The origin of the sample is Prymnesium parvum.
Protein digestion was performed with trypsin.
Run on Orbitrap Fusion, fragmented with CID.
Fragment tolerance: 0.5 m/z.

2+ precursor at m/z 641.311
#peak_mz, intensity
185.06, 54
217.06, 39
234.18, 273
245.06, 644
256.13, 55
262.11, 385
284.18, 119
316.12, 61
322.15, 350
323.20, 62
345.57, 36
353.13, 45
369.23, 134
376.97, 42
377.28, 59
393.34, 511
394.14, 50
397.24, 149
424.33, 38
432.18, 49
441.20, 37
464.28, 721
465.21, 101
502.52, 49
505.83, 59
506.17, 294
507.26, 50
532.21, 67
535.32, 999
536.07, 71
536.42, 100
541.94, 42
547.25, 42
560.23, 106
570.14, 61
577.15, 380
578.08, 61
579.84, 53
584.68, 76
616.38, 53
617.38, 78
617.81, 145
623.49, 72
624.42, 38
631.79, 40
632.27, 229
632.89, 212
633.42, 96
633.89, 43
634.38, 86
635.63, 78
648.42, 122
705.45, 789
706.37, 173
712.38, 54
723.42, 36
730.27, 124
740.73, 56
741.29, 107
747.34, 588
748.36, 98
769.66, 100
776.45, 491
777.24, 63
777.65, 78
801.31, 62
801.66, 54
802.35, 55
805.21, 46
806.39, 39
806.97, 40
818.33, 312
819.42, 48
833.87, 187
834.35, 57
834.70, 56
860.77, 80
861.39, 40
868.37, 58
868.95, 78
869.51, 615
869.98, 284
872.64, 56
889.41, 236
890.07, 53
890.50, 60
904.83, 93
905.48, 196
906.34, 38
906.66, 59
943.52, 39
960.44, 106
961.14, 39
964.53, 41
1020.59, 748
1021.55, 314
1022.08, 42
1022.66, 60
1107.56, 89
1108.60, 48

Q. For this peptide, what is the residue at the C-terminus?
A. Arginine (R)

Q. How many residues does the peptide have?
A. 12 residues in total.

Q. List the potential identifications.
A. NFDEAGIAAAFR
Est. probability: 0.99

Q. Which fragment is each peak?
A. 535.32 y5, 705.45 y7, 1020.59 y10, 464.28 y4, 245.06 b2-NH3, 747.34 b7, 393.34 y3, 776.45 y8, 262.11 b2, 577.15 b5, 322.15 y2, 1021.55 y10 M+1, 818.33 b8, 506.17 b4, 234.18 a2, 889.41 b9, 632.27 prec-H2O²⁺, 905.48 y9, 706.37 y7 M+1, 730.27 b7-NH3, 648.42 y6, 960.44 b10, 560.23 b5-NH3, 465.21 y4 M+1, 748.36 b7 M+1, 1107.56 b11, 801.31 b8-NH3, 578.08 b5 M+1, 377.28 b3, 507.26 b4 M+1, 1108.60 b11 M+1, 819.42 b8 M+1, 861.39 a9, 906.34 y9 M+1

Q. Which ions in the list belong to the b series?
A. b2, b3, b4, b5, b7, b8, b9, b10 and b11.

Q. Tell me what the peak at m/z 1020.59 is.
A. m/z 1020.59, ion y10, the last 10 residues (DEAGIAAAFR), charge 1+.

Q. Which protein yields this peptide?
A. EF-hand domain-containing protein (AB1Y20_012706, A0AB34IIN8), residues 127 to 138.

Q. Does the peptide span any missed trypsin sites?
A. It has none.